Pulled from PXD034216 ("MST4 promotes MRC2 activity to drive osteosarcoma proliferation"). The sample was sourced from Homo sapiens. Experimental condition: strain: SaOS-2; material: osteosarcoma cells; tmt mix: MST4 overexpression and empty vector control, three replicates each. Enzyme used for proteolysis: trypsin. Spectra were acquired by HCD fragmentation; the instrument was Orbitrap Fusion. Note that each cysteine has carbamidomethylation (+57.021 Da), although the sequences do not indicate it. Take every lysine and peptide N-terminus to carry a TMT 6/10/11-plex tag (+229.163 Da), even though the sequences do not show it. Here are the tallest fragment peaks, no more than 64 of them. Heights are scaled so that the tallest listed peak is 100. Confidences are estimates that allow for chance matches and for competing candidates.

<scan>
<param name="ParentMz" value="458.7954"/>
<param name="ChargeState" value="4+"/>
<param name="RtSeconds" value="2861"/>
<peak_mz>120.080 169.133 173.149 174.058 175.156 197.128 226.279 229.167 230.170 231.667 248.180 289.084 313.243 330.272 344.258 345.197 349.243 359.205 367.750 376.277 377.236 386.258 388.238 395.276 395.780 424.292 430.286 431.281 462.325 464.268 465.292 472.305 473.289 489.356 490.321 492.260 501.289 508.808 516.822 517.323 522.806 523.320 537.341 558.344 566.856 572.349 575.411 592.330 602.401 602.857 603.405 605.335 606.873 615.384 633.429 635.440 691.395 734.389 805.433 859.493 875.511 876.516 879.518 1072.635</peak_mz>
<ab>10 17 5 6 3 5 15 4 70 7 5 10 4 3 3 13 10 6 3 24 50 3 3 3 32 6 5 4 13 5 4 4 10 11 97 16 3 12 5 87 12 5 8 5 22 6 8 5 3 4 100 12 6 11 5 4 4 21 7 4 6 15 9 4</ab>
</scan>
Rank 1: FILPVNEGKK - 0.99
PTMs: only the fixed ones
Error: -0.8 ppm
Bonds covered: 7 of 9
Precursor neutral mass: 1831.152 Da
Peak assignments: immonium F (120.080), internal PV-CO (169.133), internal PV (197.128), cleaved tag (230.170), a1 (349.243), y1 (376.277), b1 (377.236), y3++ (395.780), a2 (462.325), b2 (490.321), y5-NH3++ (508.808), y5++ (517.323), y6-NH3++ (558.344), y6++ (566.856), a3 (575.411), b3 (603.405), y7-NH3++ (606.873), y7++ (615.384)